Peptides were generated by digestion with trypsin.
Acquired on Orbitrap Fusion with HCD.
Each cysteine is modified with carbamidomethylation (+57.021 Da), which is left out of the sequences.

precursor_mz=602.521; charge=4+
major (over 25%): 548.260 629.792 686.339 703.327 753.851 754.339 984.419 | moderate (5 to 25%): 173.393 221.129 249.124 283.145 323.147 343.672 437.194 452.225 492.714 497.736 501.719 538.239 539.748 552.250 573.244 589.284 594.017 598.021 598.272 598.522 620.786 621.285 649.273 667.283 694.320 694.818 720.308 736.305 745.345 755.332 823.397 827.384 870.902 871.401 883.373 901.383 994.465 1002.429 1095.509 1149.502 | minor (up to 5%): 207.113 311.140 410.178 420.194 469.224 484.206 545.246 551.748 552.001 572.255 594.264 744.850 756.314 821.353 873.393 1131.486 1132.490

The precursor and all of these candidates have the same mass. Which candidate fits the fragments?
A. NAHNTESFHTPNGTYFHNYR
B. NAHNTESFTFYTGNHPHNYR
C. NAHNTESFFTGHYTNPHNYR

B: NAHNTESFTFYTGNHPHNYR. Matches among the b and y ions: 10 for A, 24 for B and 15 for C.

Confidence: 0.99
Explained peaks: 452.225 y3 +NYR, 589.284 y4 +H, 686.339 y5 +P, 343.672 y5^2+, 823.397 y6 +H, 469.224 y7^2+ +N, 994.465 y8 +G, 497.736 y8^2+, 1095.509 y9 +T, 548.260 y9^2+, 629.792 y10^2+ +Y, 420.194 y10^3+, 703.327 y11^2+ +F, 753.851 y12^2+ +T, 827.384 y13^2+ +F, 870.902 y14^2+ +S, 323.147 b3 +NAH, 437.194 b4 +N, 538.239 b5 +T, 667.283 b6 +E, 901.383 b8 +SF, 1002.429 b9 +T, 501.719 b9^2+, 1149.502 b10 +F, 572.255 y4-NH3, 539.748 y9-NH3^2+, 620.786 y10-H2O^2+, 621.285 y10-NH3^2+, 694.320 y11-H2O^2+, 694.818 y11-NH3^2+, 744.850 y12-H2O^2+, 745.345 y12-NH3^2+, 649.273 b6-H2O, 736.305 b7-H2O, 883.373 b8-H2O, 984.419 b9-H2O, 492.714 b9-H2O^2+, 1131.486 b10-H2O, 873.393 a8, 598.021 precursor-H2O^4+, 598.272 precursor-NH3^4+, 221.129 int(FT-CO), 249.124 int(FT), 283.145 int(FY-CO), 311.140 int(FY), 410.178 int(TGNH), 598.522 precursor-NH3^4+ M+1, 871.401 y14^2+ M+1, 1132.490 b10-H2O M+1